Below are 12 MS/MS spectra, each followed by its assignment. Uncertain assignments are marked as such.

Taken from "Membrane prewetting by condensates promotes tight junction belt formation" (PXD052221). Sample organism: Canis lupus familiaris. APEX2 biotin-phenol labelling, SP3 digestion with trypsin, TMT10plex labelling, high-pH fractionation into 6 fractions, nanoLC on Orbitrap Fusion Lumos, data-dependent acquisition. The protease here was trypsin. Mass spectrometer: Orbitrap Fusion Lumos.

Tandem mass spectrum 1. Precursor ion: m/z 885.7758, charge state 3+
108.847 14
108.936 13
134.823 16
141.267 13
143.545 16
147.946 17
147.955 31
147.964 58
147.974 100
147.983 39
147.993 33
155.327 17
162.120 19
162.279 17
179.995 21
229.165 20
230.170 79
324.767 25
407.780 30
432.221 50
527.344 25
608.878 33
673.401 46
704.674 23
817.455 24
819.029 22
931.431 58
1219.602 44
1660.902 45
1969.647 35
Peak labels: 230.170 intact tag | 407.780 b4++ | 432.221 y3 | 527.344 b7++ | 608.878 b8++ | 673.401 b9++ | 931.431 y8-CH4SO | 1660.902 b12
Rank 1: [TMT6plex]-VGAK[TMT6plex]PAAYEEGEPFM[Oxidation]GDQER
Conf.: probable, 90%

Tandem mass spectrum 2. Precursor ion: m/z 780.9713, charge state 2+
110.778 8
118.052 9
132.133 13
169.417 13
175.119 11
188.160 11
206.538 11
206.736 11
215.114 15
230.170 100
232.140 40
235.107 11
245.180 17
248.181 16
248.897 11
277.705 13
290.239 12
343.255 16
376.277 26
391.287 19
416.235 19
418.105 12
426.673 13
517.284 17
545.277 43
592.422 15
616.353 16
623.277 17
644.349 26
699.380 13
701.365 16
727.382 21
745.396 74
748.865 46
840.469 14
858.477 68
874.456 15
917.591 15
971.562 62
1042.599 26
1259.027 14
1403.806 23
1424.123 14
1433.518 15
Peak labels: no assignments
Rank 1: no confident match

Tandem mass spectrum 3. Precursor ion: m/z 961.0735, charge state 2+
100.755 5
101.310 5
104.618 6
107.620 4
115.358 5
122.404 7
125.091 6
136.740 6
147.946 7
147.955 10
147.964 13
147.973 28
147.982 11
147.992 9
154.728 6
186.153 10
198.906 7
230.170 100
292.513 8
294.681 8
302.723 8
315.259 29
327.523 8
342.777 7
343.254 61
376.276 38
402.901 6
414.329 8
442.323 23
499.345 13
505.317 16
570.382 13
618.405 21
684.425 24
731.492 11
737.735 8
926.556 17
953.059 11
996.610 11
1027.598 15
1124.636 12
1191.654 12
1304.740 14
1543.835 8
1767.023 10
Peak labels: no assignments
Rank 1: none found

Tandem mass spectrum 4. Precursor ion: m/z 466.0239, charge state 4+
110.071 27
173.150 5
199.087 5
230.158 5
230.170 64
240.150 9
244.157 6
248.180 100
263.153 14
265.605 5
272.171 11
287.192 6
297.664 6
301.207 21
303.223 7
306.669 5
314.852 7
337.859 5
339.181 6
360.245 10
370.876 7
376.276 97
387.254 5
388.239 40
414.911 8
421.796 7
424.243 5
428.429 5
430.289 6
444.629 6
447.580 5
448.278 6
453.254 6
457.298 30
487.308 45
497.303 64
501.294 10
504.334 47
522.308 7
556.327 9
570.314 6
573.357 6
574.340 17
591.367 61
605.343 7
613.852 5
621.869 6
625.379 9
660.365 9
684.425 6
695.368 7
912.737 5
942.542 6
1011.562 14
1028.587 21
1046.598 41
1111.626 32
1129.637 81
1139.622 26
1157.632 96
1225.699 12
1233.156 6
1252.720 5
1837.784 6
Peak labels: no assignments
Rank 1: unknown

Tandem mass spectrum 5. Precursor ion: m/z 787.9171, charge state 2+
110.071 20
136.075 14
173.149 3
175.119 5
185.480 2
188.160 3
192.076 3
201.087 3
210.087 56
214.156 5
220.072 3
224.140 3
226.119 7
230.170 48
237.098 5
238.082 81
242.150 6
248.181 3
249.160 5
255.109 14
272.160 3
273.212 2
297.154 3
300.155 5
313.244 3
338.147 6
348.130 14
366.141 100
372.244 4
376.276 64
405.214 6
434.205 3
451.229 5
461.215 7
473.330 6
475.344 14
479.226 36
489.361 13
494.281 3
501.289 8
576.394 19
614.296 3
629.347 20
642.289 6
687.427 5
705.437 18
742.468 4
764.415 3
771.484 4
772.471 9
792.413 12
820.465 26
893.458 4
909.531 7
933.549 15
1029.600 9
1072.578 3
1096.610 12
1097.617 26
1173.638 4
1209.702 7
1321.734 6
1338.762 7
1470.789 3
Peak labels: no assignments
Rank 1: unidentified

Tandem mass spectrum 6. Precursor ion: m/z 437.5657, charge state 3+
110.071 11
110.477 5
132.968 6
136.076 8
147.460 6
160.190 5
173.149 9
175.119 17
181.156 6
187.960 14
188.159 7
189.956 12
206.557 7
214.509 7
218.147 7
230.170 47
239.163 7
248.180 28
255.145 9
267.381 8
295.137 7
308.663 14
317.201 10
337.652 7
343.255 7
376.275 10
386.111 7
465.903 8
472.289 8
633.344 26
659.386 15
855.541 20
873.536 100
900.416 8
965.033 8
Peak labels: no assignments
Rank 1: no peptide assigned

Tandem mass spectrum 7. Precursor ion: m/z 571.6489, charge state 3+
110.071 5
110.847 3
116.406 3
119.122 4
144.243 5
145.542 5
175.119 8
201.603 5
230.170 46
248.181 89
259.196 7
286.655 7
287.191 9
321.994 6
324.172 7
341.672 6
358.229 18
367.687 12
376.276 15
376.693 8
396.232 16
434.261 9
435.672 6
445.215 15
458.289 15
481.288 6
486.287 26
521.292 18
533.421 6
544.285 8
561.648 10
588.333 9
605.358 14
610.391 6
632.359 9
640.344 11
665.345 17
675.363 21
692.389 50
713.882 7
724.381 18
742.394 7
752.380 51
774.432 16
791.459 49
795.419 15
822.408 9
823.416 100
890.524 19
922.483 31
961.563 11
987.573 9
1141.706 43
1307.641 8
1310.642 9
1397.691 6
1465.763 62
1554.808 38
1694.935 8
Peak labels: no assignments
Rank 1: none found

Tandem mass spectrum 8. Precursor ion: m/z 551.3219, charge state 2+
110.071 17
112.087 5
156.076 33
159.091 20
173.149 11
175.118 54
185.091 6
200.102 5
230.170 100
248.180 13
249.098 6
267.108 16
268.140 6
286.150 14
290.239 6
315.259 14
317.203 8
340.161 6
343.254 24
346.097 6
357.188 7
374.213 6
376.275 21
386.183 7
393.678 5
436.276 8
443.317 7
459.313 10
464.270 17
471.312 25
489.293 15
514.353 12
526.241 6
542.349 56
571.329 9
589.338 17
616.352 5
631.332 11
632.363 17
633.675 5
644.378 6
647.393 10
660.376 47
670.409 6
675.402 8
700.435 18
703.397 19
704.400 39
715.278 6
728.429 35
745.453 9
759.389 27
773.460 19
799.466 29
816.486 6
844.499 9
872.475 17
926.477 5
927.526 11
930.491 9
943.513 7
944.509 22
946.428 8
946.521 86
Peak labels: 112.087 imm(R-NH3) | 159.091 imm(W) | 175.118 y1 | 230.170 intact tag | 286.150 y2-NH3 | 315.259 a1 | 343.254 b1 | 357.188 y3-NH3 | 374.213 y3 | 386.183 int QAW | 443.317 a2 | 471.312 b2 | 514.353 a3 | 542.349 b3 | 631.332 y5 | 700.435 a4 | 728.429 b4 | 759.389 y6 | 799.466 b5 | 927.526 b6
Rank 1: [TMT6plex]-LQAWAQR
Conf.: favoured, 75%
Lower-ranked matches: other (outside chance, 25%)

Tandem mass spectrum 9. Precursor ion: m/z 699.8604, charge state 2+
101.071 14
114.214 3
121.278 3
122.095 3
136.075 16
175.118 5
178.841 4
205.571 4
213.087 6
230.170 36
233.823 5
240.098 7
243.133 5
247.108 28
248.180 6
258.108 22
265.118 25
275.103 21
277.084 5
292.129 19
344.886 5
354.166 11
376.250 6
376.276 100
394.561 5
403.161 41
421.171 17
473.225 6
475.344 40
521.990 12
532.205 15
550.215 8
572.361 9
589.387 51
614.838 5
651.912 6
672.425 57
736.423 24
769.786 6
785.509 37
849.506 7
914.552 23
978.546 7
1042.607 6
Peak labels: no assignments
Rank 1: not identified

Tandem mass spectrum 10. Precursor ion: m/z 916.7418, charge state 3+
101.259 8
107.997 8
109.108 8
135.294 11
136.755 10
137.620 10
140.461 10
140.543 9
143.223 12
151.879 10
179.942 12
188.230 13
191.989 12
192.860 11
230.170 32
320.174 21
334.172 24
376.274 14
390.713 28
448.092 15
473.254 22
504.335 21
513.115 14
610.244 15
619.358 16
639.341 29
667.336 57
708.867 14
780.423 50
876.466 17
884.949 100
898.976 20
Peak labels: no assignments
Rank 1: none found

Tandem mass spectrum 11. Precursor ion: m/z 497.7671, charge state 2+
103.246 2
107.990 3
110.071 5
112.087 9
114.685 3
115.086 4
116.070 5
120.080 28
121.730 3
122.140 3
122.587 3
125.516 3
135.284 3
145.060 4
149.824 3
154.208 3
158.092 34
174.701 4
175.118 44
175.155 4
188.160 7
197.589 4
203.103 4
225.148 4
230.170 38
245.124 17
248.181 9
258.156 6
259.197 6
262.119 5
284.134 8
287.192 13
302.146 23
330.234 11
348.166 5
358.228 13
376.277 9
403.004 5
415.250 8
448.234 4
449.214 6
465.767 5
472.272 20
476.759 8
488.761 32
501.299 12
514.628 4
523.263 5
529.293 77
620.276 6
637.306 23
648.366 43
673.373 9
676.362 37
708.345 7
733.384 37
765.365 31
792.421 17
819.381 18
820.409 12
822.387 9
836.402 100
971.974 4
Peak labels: 112.087 imm(R-NH3) | 120.080 imm(F) | 145.060 int GS | 158.092 y1-NH3 | 175.118 y1 | 230.170 intact tag | 245.124 y2-NH3 | 259.197 a1 | 262.119 int GGF | 287.192 b1 | 302.146 y3-NH3 | 330.234 a2 | 358.228 b2 | 415.250 b3 | 448.234 y4-H2O | 449.214 y4-NH3 | 472.272 b4 | 488.761 parent-H2O++ | 501.299 a5 | 523.263 y5 | 529.293 b5 | 620.276 y7-NH3 | 637.306 y7 | 648.366 a6 | 676.362 b6 | 708.345 y8 | 733.384 b7 | 792.421 a8 | 820.409 b8
Rank 1: [TMT6plex]-GAGGGFGSR
Conf.: uncertain, 45%
Lower-ranked matches: [TMT6plex]-GGAGGFGSR (outside chance, 30%); other (outside chance, 25%)
These differ by one swap of neighbours.

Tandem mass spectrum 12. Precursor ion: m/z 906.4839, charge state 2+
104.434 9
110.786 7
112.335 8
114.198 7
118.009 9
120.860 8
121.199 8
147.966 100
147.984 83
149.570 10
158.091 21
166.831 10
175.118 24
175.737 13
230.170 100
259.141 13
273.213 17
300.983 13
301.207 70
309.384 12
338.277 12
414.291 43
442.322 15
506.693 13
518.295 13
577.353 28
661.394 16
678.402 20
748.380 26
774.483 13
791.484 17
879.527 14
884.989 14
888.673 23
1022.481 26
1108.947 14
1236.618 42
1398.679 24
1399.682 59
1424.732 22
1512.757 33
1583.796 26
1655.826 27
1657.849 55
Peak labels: 158.091 y1-NH3 | 175.118 y1 | 230.170 intact tag | 259.141 y2-NH3 | 273.213 a1 | 301.207 b1 | 414.291 b2 | 518.295 y4 | 577.353 b3 | 678.402 b4 | 748.380 y6 | 791.484 b5 | 1398.679 y12
Rank 1: [TMT6plex]-ALYTLSGETEELTR
Conf.: probable, 95%